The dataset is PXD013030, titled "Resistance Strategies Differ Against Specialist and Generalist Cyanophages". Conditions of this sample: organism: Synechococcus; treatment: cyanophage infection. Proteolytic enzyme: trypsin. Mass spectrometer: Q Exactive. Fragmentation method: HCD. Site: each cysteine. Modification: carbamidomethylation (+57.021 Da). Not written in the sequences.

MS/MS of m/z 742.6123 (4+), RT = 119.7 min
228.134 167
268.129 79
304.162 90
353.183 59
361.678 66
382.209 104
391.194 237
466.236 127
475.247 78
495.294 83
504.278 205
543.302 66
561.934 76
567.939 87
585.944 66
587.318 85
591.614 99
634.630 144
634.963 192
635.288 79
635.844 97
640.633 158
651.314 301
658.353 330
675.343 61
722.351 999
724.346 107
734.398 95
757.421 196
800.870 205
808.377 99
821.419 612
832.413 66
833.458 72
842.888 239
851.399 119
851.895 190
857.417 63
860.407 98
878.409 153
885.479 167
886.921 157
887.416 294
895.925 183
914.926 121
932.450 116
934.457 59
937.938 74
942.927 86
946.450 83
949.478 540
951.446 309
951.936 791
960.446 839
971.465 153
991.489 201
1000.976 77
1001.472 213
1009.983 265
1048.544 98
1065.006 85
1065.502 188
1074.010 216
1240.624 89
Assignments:
  722.351 y6
  960.446 b18^2
  951.936 b18-NH3^2
  821.419 y7
  949.478 y8
  658.353 y6-CH4SO
  951.446 b18-H2O^2
  651.314 y5
  887.416 b17-NH3^2
  1009.983 b19^2
  391.194 y3
  1074.010 b20^2
  1001.472 b19-NH3^2
  504.278 y4
  757.421 y7-CH4SO
  851.895 b16-NH3^2
  1065.502 b20-NH3^2
  895.925 b17^2
  885.479 y8-CH4SO
  228.134 internal IN
  640.633 b18^3
  886.921 b17-H2O^2
  466.236 y8-H2O^2
  851.399 b16-H2O^2
  932.450 y8-NH3
  808.377 b15-NH3^2
  1048.544 y9
  860.407 b16^2
  304.162 y2
  1240.624 b11-H2O
  587.318 y5-CH4SO
  1065.006 b20-H2O^2
  475.247 y8^2
  1000.976 b19-H2O^2
  361.678 y6^2
  353.183 b3-NH3
Interpretation: QQLINTHQTHGTDTGSAEVQVAM(ox)LSER
P(correct): 0.90
Molecular formula: C121H199N39O46S
Error: +1.6 ppm
Backbone bonds with an ion: 10 of 26
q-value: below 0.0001